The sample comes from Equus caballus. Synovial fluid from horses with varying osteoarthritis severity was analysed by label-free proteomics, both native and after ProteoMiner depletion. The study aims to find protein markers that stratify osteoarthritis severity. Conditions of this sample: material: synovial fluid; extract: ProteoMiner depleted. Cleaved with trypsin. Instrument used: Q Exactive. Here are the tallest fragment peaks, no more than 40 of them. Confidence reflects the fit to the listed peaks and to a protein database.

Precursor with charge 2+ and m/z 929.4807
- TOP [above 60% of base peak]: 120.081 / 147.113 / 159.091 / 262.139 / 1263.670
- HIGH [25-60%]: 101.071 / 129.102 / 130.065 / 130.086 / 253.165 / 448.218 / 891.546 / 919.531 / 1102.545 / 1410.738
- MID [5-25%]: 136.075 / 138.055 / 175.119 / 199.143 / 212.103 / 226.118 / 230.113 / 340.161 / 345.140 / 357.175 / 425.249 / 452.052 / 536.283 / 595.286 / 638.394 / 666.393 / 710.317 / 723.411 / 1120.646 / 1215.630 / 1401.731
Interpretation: (+26)-LREQLGPVTQDFWDK
Conf.: 35%
Observed mass: 1856.947 Da
Peak annotations:
y1: 147.113
y2: 262.139
y3: 448.218
y4: 595.286
y5: 710.317
b3: 425.249
b5: 666.393
b6: 723.411
b8: 919.531
b11: 1263.670
b12: 1410.738
y1-H2O: 129.102
y1-NH3: 130.086
b4-NH3: 536.283
a5: 638.394
internal-TQ-H2O: 212.103
internal-TQ: 230.113
internal-TQD: 345.140
imm. Q: 101.071
imm. F: 120.081
imm. W: 159.091